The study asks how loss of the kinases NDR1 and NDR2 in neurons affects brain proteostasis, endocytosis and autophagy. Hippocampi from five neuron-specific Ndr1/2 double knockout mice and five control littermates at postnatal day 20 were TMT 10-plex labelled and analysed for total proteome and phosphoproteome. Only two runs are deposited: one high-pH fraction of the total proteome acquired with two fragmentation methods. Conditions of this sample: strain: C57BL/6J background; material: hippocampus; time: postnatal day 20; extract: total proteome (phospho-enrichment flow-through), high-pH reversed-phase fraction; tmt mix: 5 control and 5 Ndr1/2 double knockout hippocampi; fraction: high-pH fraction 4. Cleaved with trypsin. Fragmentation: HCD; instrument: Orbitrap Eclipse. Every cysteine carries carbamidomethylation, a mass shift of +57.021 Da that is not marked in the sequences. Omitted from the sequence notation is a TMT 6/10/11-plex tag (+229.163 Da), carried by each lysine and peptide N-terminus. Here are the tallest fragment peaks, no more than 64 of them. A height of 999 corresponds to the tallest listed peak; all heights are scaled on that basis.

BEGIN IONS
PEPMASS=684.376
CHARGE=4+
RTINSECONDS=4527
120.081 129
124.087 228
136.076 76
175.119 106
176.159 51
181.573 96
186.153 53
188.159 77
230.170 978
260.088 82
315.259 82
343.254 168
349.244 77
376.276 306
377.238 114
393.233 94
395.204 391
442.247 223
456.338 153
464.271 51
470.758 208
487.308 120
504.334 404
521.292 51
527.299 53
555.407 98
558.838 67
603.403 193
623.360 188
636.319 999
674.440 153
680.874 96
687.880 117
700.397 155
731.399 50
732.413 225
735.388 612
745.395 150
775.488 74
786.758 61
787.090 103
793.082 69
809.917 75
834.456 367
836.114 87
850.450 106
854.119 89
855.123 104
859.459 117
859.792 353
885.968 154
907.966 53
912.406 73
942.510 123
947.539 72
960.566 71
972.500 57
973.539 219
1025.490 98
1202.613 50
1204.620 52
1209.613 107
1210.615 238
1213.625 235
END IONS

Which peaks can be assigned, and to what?
y1 +K (376.276), y2 +Q (504.334), y3 +V (603.403), y4 +A (674.440), y5 +T (775.488), y7 +GQ (960.566), y8^2+ +R (558.838), y10^2+ +EE (687.880), y17^3+ (700.397), y20^3+ +SGD (786.758), b1 +F (377.238), b2 +S (464.271), b3 +G (521.292), b4 +D (636.319), b5 +V (735.388), b6 +V (834.456), b7 +L (947.539), b10^2+ +AAR (623.360), b11^2+ +D (680.874), b12^2+ +E (745.395), b13^2+ +E (809.917), y2-17 (487.308), y13-17^2+ (850.450), y14-17^2+ (885.968), y15-17^2+ (942.510), b15-17^2+ (907.966), a1 (349.244), int(SGD) (260.088), F immonium (120.081), whole tag (230.170), y20^3+ isotope (787.090)

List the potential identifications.
FSGDVVLAARDEERGQTAVQK
Certainty: high

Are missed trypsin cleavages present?
2 skipped, after R10 and R14.